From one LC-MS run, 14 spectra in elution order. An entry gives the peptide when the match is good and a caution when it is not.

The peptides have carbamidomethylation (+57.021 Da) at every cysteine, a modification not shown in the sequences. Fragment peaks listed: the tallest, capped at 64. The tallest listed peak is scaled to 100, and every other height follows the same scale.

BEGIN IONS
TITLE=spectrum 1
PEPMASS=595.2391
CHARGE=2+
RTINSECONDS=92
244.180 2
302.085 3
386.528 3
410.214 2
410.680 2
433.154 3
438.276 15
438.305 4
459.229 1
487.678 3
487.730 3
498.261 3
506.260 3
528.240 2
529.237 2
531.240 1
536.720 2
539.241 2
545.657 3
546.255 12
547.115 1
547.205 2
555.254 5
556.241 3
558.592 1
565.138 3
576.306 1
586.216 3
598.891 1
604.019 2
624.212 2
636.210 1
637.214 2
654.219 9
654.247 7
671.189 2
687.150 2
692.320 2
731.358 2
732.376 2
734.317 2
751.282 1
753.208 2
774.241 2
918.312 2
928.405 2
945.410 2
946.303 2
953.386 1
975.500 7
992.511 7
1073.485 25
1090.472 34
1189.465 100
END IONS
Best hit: S[Phospho]RSSSS[Phospho]PPPK
Conf.: speculative
Runners-up: SRS[Phospho]SSS[Phospho]PPPK, speculative; SRSS[Phospho]SS[Phospho]PPPK, speculative; SRSSS[Phospho]S[Phospho]PPPK, speculative
Localization is not certain.
Labelled peaks for the first candidate: 438.276 -> y4+, 546.255 -> p-H3PO4++, 654.219 -> b6-H3PO4+, 751.282 -> b7-H3PO4+, 918.312 -> a8+, 946.303 -> b8+, 1189.465 -> p+

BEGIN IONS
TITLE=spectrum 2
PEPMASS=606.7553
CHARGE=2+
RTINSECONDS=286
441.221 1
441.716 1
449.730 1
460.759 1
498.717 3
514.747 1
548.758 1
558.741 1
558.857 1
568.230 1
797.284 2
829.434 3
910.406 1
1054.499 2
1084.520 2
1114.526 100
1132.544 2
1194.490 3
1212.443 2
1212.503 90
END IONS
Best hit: SES[Phospho]QERPGSR
Conf.: good
Monoisotopic mass: 1211.4932 Da
Labelled peaks: 449.730 -> y8-H3PO4++, 498.717 -> y8++, 797.284 -> b6+, 829.434 -> y7+, 1212.503 -> p+

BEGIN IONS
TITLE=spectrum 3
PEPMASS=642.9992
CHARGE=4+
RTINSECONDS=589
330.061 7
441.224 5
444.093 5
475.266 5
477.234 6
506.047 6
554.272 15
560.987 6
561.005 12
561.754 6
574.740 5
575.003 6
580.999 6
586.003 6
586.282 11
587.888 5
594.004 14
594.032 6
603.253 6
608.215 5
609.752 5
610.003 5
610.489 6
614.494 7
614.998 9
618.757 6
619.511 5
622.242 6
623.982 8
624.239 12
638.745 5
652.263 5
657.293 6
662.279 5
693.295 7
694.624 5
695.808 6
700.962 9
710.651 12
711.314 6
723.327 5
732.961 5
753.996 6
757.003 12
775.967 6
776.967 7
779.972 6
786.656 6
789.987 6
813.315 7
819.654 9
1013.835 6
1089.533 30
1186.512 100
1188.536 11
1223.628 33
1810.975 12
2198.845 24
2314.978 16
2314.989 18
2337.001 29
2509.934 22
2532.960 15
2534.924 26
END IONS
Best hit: NEEDEGHS[Phospho]NSS[Phospho]PRHSEAATAQR
Conf.: tentative
Runners-up: NEEDEGHSNS[Phospho]S[Phospho]PRHSEAATAQR, tentative
Localization is not certain.
Labelled peaks for the first candidate: 475.266 -> y4+, 477.234 -> y9-NH3++, 614.494 -> y21++++, 638.745 -> p-NH3++++, 694.624 -> y18+++, 695.808 -> y12++, 732.961 -> y19+++, 775.967 -> y20+++, 1223.628 -> y11+

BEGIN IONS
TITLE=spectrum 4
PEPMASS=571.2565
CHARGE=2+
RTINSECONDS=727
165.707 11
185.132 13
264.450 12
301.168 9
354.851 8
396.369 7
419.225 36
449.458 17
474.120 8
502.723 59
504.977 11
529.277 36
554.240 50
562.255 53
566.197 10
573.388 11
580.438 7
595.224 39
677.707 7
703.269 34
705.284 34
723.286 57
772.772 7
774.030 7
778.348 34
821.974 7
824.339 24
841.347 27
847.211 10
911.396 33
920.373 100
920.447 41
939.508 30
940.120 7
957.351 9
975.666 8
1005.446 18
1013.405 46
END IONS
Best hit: HTY[Phospho]LQTNGK
Conf.: good
Monoisotopic mass: 1140.4965 Da
Labelled peaks: 419.225 -> y4+, 502.723 -> y8++, 529.277 -> y5-H2O+, 562.255 -> p-H2O++, 595.224 -> b4+, 705.284 -> b5-H2O+, 723.286 -> b5+, 824.339 -> b6+, 920.373 -> b7-H2O+

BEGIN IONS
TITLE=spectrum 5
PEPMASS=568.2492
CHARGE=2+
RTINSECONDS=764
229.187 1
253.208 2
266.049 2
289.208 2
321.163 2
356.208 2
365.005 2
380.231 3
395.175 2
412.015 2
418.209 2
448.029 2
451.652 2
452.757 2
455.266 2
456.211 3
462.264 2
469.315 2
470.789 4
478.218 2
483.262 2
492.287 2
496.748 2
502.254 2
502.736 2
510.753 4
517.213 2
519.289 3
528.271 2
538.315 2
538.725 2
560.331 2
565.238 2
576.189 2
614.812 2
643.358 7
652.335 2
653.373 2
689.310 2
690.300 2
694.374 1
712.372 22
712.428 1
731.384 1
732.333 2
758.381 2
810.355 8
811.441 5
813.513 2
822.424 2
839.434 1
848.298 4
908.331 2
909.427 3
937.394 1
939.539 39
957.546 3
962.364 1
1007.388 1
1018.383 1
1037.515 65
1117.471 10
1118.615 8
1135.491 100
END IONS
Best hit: KVS[Phospho]TS[Phospho]GQIR
Conf.: tentative
Runners-up: KVS[Phospho]T[Phospho]SGQIR, tentative
Localization is not certain.
Labelled peaks for the first candidate: 395.175 -> b3+, 565.238 -> b5-H3PO4+, 643.358 -> y6-H3PO4+, 810.355 -> y7-H3PO4+, 848.298 -> b7+, 908.331 -> y7+, 909.427 -> y8-H3PO4+, 1007.388 -> y8+, 1135.491 -> p+

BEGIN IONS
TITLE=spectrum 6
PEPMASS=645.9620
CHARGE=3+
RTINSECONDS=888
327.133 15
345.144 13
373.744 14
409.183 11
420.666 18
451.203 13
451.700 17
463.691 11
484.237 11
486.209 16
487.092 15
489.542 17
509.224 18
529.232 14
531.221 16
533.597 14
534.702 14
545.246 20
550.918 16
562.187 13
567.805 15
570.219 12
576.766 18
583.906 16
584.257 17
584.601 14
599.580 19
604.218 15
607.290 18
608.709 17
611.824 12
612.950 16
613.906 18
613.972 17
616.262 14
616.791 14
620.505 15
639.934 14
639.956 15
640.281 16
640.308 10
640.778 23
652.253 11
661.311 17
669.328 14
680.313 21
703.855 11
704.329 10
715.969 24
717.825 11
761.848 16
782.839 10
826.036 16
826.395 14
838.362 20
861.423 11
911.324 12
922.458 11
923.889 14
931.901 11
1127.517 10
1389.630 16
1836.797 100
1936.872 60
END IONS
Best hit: VGEQDSAPTQEKPTS[Phospho]PGK
Conf.: tentative
Runners-up: VGEQDSAPTQEKPT[Phospho]SPGK, speculative
Localization is not certain.
Labelled peaks for the first candidate: 529.232 -> b5+, 550.918 -> y15+++, 576.766 -> y10++, 611.824 -> y12-H3PO4++, 616.262 -> b6+, 616.791 -> y11-NH3++, 639.956 -> p-H2O+++, 640.281 -> p-NH3+++, 704.329 -> y13++, 761.848 -> y14++, 1389.630 -> y13-H2O+, 1836.797 -> y17+

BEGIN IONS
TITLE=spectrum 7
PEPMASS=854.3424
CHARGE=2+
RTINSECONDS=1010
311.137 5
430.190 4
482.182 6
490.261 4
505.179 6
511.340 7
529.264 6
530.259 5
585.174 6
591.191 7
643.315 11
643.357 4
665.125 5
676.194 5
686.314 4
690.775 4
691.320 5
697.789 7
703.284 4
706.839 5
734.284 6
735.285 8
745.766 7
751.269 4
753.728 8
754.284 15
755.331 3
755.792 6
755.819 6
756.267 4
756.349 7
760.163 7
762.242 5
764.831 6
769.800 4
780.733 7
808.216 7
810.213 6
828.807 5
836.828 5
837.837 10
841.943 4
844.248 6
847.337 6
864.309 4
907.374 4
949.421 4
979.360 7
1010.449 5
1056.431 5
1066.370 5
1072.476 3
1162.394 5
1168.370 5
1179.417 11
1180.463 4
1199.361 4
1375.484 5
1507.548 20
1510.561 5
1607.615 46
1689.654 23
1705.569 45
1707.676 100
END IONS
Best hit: TVNDVNSNNNMSY[Phospho]R
Conf.: fair
Runners-up: TVNDVNSNNNMS[Phospho]YR, speculative
Localization is not certain.
Labelled peaks for the first candidate: 430.190 -> b4+, 505.179 -> y3+, 529.264 -> b5+, 643.315 -> b6+, 745.766 -> y12-NH3++, 754.284 -> y12++, 864.309 -> y6+, 1072.476 -> b10+, 1162.394 -> y9-NH3+, 1179.417 -> y9+, 1375.484 -> y11-H2O+, 1507.548 -> y12+, 1707.676 -> p+

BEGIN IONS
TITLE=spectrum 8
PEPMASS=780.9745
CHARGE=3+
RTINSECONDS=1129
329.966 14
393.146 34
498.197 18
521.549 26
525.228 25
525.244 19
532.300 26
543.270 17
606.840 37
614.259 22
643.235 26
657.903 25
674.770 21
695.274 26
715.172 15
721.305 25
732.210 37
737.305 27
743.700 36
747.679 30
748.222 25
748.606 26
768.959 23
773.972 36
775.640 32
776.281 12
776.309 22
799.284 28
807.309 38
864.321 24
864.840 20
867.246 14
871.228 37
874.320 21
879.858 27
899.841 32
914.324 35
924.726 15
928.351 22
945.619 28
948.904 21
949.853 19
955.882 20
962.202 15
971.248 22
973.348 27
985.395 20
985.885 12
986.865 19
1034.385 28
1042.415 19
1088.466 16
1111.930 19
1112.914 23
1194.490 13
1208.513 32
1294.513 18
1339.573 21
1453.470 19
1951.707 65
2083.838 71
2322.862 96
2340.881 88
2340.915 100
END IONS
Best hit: EELNGAMEHTNSNESDSS[Phospho]PGR
Conf.: tentative
Runners-up: EELNGAMEHTNSNES[Phospho]DSSPGR, speculative; EELNGAMEHTNSNESDS[Phospho]SPGR, speculative
Localization is not certain.
Labelled peaks for the first candidate: 393.146 -> y7++, 525.228 -> b5-H2O+, 864.321 -> y15++, 899.841 -> y16++, 914.324 -> y8+, 928.351 -> y17++, 1208.513 -> b11-H2O+, 2340.915 -> p+

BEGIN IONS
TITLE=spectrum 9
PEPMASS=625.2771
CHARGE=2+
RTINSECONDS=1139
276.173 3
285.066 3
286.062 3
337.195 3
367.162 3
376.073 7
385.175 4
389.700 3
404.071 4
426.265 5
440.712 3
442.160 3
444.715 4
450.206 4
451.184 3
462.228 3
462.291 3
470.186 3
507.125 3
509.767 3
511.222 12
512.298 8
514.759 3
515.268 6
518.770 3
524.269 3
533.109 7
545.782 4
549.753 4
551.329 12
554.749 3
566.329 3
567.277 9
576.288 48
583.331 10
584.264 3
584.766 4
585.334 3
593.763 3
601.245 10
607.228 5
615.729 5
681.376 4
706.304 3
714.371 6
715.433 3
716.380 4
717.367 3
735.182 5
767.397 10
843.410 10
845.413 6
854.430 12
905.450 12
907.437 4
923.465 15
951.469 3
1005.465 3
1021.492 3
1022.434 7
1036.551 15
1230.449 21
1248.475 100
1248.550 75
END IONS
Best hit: DLS[Phospho]SSEPVHAK
Conf.: good
Monoisotopic mass: 1248.5387 Da
Labelled peaks: 276.173 -> y5++, 337.195 -> y3-H2O+, 385.175 -> b4-H3PO4+, 462.228 -> y9-H3PO4++, 511.222 -> y9++, 518.770 -> y10-H3PO4++, 551.329 -> y5+, 576.288 -> p-H3PO4++, 601.245 -> b6-H3PO4+, 767.397 -> y7+, 854.430 -> y8+, 923.465 -> y9-H3PO4+, 1005.465 -> b10-H3PO4+, 1036.551 -> y10-H3PO4+

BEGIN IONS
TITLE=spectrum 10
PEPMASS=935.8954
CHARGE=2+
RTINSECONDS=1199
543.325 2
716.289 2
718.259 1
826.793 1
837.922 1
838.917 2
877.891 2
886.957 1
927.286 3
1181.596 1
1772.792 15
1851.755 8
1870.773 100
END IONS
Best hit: RY[Phospho]SSSGTPSSAS[Phospho]PALSR
Conf.: speculative
Runners-up: RY[Phospho]SSSGT[Phospho]PSSASPALSR, speculative; RYSS[Phospho]SGTPSSAS[Phospho]PALSR, speculative; RYS[Phospho]SSGTPSSAS[Phospho]PALSR, speculative
Localization is not certain.
Labelled peaks for the first candidate: 543.325 -> y5+, 718.259 -> b6+, 1870.773 -> p+

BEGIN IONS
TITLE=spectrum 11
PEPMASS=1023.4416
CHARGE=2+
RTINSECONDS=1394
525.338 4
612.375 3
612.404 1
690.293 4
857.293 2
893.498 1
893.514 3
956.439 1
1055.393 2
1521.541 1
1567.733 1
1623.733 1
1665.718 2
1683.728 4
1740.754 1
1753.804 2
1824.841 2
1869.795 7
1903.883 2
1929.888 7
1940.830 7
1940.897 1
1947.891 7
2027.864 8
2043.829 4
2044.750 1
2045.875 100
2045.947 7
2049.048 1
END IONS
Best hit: KPVTVSPTT[Phospho]PTS[Phospho]PTEGEAS
Conf.: fair
Runners-up: KPVTVSPT[Phospho]TPTS[Phospho]PTEGEAS, speculative; KPVTVS[Phospho]PTTPTS[Phospho]PTEGEAS, speculative
Localization is not certain.
Labelled peaks for the first candidate: 525.338 -> b5+, 612.375 -> b6+, 690.293 -> y7+, 857.293 -> y8+, 893.514 -> b9-H3PO4+, 1055.393 -> y10+, 1521.541 -> y14+, 1665.718 -> b15-H2O+, 1683.728 -> b15+, 1740.754 -> b16+, 1869.795 -> b17+, 1940.830 -> b18+, 2045.875 -> p+

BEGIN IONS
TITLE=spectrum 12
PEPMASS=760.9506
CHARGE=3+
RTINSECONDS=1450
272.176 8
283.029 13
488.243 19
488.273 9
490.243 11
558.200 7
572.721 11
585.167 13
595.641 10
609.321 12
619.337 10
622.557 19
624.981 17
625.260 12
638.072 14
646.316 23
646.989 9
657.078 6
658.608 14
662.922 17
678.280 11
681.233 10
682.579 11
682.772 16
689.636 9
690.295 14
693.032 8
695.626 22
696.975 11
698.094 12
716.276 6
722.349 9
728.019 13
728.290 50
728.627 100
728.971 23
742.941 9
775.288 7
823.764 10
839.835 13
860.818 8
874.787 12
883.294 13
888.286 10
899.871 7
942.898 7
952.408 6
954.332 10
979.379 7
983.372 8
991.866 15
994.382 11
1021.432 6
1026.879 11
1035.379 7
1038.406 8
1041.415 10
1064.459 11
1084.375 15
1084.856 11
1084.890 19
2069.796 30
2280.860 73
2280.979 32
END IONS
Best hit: LSSSDRYS[Phospho]DAS[Phospho]DDSFSEPR
Conf.: tentative
Runners-up: LSSSDRY[Phospho]S[Phospho]DASDDSFSEPR, speculative; LSSSDRY[Phospho]SDAS[Phospho]DDSFSEPR, speculative
Localization is not certain.
Labelled peaks for the first candidate: 272.176 -> y2+, 488.243 -> y4+, 572.721 -> b10-H2O++, 646.316 -> b6+, 722.349 -> y6+, 728.290 -> p-H3PO4+++, 728.627 -> p-H3PO4+++ M+1, 823.764 -> b14++, 888.286 -> b15-H2O++, 952.408 -> y8+, 991.866 -> y17-H3PO4++, 1021.432 -> y9-H3PO4+, 1035.379 -> y18-H3PO4++, 1064.459 -> b10-H3PO4+, 1084.375 -> y18++, 2069.796 -> y18-H3PO4+

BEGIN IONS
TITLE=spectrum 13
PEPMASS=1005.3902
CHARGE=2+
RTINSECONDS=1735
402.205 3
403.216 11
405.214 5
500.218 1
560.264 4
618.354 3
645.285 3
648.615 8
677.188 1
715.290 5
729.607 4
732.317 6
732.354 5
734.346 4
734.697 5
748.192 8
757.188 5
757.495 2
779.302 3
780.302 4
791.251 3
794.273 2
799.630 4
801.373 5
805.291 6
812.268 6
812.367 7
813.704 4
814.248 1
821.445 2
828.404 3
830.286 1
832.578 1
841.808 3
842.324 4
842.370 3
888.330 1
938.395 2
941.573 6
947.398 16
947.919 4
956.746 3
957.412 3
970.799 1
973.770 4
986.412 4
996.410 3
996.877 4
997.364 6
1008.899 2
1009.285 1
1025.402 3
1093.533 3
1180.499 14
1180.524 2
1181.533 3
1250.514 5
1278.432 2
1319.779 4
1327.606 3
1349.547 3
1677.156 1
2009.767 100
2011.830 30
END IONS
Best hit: SLNSSSSS[Phospho]PPSS[Phospho]PTMMPR
Conf.: speculative
Runners-up: SLNSSS[Phospho]SSPPSS[Phospho]PTMMPR, speculative; SLNSS[Phospho]SSSPPSS[Phospho]PTMMPR, speculative; SLNSSSS[Phospho]SPPSS[Phospho]PTMMPR, speculative
Localization is not certain.
Labelled peaks for the first candidate: 402.205 -> b4+, 403.216 -> y3+, 645.285 -> b7-H2O+, 732.317 -> b8-H3PO4+, 732.354 -> y6+, 801.373 -> y7-H3PO4+, 812.268 -> b8-H2O+, 830.286 -> b8+, 996.410 -> p-H2O++, 996.877 -> p-NH3++, 1180.499 -> y10+, 1278.432 -> b12+

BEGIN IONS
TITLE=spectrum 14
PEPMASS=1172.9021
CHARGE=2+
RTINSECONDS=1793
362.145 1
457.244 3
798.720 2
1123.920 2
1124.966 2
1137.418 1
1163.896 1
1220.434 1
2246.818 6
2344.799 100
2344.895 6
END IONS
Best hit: TNREDCFES[Phospho]ES[Phospho]EDEFYK
Conf.: speculative
Runners-up: T[Phospho]NREDCFESES[Phospho]EDEFYK, speculative; T[Phospho]NREDCFES[Phospho]ESEDEFYK, speculative
Localization is not certain.
Labelled peaks for the first candidate: 457.244 -> y3+, 1123.920 -> p-H3PO4++, 1163.896 -> p-H2O++, 2344.799 -> p+

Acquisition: Origin (species): Homo sapiens. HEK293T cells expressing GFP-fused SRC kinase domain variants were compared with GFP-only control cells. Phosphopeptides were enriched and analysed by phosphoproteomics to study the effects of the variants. The sample: strain: HEK293T; material: cell lysate; extract: TiO2 phosphopeptide enrichment. Protein digestion was performed with trypsin.